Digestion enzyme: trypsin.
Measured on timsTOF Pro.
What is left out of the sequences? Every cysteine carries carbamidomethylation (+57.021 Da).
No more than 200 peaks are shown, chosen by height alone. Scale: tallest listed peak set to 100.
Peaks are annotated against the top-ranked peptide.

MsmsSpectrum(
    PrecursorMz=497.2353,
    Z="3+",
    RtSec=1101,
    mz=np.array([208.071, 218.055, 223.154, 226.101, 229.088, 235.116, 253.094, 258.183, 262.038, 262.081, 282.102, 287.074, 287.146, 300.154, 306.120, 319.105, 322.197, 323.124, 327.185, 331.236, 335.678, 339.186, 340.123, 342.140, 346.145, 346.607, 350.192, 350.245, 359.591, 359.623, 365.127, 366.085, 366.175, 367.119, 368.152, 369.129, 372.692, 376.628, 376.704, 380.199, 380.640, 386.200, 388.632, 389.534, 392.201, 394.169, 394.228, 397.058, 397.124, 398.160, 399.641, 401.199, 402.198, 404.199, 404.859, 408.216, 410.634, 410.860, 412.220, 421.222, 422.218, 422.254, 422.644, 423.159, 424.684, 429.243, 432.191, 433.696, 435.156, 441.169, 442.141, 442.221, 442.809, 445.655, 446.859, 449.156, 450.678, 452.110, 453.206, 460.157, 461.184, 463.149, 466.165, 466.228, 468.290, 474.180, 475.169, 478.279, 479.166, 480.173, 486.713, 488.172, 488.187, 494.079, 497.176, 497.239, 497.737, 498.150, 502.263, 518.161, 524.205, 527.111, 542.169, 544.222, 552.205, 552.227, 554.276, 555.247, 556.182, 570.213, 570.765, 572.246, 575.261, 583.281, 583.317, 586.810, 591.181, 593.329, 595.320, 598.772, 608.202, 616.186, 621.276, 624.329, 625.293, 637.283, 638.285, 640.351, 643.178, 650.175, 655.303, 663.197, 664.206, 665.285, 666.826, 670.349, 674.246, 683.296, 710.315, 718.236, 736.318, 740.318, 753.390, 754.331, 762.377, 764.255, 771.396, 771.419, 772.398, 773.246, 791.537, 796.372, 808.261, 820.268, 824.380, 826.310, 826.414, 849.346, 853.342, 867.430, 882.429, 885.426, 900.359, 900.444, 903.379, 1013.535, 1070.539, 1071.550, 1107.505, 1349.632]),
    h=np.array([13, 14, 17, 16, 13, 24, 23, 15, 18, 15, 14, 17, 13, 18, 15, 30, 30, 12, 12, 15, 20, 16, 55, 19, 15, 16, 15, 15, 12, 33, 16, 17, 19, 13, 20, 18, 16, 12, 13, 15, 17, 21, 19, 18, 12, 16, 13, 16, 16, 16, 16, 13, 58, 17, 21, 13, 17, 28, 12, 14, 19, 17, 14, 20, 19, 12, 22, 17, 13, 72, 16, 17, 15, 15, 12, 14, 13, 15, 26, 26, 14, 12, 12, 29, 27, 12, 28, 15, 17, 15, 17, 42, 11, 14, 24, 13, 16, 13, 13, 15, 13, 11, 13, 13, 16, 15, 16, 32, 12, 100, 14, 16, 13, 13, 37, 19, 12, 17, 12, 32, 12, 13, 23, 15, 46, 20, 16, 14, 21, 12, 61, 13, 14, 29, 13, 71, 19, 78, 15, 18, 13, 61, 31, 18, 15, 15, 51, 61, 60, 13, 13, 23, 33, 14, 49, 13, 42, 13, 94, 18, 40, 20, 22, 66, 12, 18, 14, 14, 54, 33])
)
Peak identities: 331.236 = y3; 335.678 = y6 2+; 386.200 = y7 2+; 410.860 = y11 3+; 468.290 = y4; 572.246 = b6-H2O; 583.317 = y5; 670.349 = y6; 753.390 = y7-H2O; 771.396 = y7; 882.429 = y8-H2O; 900.444 = y8; 1070.539 = y10; 1071.550 = y10 M+1
Candidates:
1. SATCGLETSDHIAK | probable
Modifications: only the fixed ones; Theoretical neutral mass: 1488.6879 Da; Precursor error: -2.5 ppm; Intensity explained: 12%; Cleavages seen: 8 of 13; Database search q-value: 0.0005; Observed mass: 1488.684 Da